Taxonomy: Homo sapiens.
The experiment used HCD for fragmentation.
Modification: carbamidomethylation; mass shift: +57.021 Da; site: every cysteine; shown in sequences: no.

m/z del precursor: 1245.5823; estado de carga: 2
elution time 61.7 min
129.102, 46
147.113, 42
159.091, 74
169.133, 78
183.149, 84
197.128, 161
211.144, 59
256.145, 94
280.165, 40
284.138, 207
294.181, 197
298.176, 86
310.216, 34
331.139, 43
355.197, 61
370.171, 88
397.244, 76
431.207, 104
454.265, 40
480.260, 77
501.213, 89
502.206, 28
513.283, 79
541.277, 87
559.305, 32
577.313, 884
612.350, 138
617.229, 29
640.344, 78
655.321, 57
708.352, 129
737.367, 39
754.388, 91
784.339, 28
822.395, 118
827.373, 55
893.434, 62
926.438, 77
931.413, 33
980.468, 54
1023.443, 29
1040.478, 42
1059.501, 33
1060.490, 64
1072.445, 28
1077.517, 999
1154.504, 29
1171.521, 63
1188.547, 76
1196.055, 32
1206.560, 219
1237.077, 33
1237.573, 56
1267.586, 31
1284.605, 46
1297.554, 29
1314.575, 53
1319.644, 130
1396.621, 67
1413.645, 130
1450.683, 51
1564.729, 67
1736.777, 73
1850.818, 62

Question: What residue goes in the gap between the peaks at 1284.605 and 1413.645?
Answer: The gap amounts to 129.040; the matching residue is glutamate (E) at residue mass 129.043.

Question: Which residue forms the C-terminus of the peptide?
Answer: Lysine, symbol K.

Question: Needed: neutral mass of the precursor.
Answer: A neutral mass of 2489.150 Da follows from (m/z − 1.00728) × 2.

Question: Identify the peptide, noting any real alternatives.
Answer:
* VPISGWNGDNMLEPSANMPWFK [99%]

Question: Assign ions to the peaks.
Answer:
m/z 129.10: y1-18
m/z 147.11: y1
m/z 159.09: imm. W
m/z 169.13: a2
m/z 183.15: int(PI-28)
m/z 197.13: b2
m/z 211.14: int(PI)
m/z 256.15: int(PW-28)
m/z 280.17: int(PIS-18)
m/z 284.14: int(PW)
m/z 294.18: y2
m/z 298.18: int(PIS)
m/z 331.14: int(SGW)
m/z 355.20: int(PISG)
m/z 370.17: int(PSAN)
m/z 397.24: b4
m/z 431.21: int(PWF)
m/z 454.27: b5
m/z 480.26: y3
m/z 501.21: int(PSANM)
m/z 541.28: int(PISGW)
m/z 559.31: y4-18
m/z 577.31: y4
m/z 612.35: a6
m/z 640.34: b6
m/z 655.32: int(PISGWN)
m/z 708.35: y5
m/z 737.37: b7-17
m/z 754.39: b7
m/z 822.40: y6
m/z 893.43: y7
m/z 926.44: b9
m/z 980.47: y8
m/z 1023.44: b10-17
m/z 1040.48: b10
m/z 1059.50: y9-18
m/z 1060.49: y9-17
m/z 1077.52: y9
m/z 1171.52: b11
m/z 1188.55: y10-18
m/z 1196.06: y21^2+
m/z 1206.56: y10
m/z 1237.08: precursor-17^2+
m/z 1237.57: precursor-17^2+ M+1
m/z 1267.59: b12-17
m/z 1284.61: b12
m/z 1319.64: y11
m/z 1396.62: b13-17
m/z 1413.65: b13
m/z 1450.68: y12
m/z 1564.73: y13
m/z 1736.78: y15
m/z 1850.82: y16